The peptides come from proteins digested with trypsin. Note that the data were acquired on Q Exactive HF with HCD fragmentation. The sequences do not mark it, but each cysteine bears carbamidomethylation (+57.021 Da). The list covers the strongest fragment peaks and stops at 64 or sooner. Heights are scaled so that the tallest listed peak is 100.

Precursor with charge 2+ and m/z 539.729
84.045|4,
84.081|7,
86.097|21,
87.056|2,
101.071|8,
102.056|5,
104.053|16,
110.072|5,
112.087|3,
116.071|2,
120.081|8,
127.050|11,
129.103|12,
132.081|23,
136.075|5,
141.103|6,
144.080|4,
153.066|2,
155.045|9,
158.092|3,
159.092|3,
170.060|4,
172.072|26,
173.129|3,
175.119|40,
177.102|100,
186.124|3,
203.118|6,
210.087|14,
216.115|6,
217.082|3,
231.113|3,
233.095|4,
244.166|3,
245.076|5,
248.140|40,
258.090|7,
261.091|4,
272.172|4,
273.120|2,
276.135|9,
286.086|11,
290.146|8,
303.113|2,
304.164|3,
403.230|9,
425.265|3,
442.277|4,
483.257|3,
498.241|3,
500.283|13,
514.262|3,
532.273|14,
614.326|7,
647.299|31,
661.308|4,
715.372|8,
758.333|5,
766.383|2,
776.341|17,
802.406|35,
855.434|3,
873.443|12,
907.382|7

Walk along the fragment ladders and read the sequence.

The uncharged mass of the precursor at m/z 539.729 (2+) is 1077.443 Da.

y ions, from the C-terminus, starting at water plus a proton (19.018):
y1 175.119: +156.101 = R
y2 290.146: +115.027 = D
y3 403.230: +113.084 = L/I
y4 532.273: +129.043 = E
y5 647.299: +115.026 = D
y6 776.341: +129.042 = E
y7 907.382: +131.041 = M
Intact peptide (MH+) less the final y ion: 171.07 = a gap that fits G + N (order open)

b ions in order from the N-terminus, measured from a proton (1.007):
b2 172.072: +171.065 = a gap that fits G + N (order open)
b3 303.113: +131.041 = M

Sequence with mass gaps: [171.065 Da]MEDELDR. L stands for leucine or isoleucine, which have the same mass.

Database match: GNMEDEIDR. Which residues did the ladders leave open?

Gap 171.065 -> GN (171.064)
The whole peptide comes to 1077.440 Da, against 1077.443 measured.

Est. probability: 99%
Annotation: {"Imm-E-H2O": 84.045, "Imm-L/I": 86.097, "Imm-N": 87.056, "Imm-E": 102.056, "Imm-M": 104.053, "Imm-R-NH3": 112.087, "b2-NH3": 155.045, "y1-NH3": 158.092, "b2": 172.072, "y1": 175.119, "y2-NH3": 273.120, "b3-NH3": 286.086, "y2": 290.146, "b3": 303.113, "y3": 403.230, "y4-H2O": 514.262, "y4": 532.273, "y5": 647.299, "y6-H2O": 758.333, "y6": 776.341, "y7": 907.382}